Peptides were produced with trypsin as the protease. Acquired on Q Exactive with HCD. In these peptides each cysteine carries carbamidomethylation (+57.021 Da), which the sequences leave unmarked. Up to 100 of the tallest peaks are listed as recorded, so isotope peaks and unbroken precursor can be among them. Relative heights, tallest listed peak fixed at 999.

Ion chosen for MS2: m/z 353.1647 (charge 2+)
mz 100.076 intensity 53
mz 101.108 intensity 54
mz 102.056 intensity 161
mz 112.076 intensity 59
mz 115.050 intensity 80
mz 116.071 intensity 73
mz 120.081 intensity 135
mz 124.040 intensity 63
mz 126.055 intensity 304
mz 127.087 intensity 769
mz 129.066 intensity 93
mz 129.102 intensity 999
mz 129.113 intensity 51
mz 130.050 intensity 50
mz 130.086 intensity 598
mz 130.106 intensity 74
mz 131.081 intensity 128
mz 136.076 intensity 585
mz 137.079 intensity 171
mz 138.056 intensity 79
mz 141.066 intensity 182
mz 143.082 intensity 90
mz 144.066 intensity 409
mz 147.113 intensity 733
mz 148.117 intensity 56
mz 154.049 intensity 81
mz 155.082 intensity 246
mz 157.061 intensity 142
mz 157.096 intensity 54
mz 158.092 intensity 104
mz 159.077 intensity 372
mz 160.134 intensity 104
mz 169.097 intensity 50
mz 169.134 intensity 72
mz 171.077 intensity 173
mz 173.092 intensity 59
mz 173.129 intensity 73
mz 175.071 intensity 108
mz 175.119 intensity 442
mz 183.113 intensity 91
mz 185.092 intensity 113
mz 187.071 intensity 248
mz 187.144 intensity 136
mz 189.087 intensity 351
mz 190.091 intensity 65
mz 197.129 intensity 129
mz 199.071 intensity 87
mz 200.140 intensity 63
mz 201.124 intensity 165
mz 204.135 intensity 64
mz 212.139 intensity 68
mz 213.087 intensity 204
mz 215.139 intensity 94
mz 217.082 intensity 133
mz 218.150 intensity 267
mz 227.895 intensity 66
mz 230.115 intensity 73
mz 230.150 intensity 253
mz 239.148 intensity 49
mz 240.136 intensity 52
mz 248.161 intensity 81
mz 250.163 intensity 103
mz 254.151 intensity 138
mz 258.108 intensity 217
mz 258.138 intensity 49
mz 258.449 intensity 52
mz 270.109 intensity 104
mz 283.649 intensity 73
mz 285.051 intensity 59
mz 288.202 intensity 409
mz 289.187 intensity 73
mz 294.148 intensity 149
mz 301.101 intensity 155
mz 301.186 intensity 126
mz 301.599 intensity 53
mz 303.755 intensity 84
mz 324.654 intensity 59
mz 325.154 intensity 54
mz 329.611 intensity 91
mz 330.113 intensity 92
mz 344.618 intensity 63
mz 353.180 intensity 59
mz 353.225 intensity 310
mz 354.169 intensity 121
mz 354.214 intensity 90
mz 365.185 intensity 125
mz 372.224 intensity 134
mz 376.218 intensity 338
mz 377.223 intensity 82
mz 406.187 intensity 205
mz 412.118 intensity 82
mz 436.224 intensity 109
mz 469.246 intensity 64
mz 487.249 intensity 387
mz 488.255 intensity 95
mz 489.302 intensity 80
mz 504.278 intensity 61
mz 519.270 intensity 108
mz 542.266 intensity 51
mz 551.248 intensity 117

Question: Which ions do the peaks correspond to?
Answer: 147.113 = y1, 294.148 = y2, 365.185 = y3, 436.224 = y4, 551.248 = y5, 324.654 = y6²⁺, 155.082 = b2, 270.109 = b3, 129.102 = y1-H2O, 130.086 = y1-NH3, 230.150 = y2-CH4SO, 301.186 = y3-CH4SO, 372.224 = y4-CH4SO, 487.249 = y5-CH4SO, 127.087 = a2, 258.108 = int DAA, 101.108 = immonium K, 148.117 = y1 M+1, 488.255 = y5-CH4SO M+1

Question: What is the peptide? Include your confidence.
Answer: GPDAAM[Oxidation]K
Confidence: 99%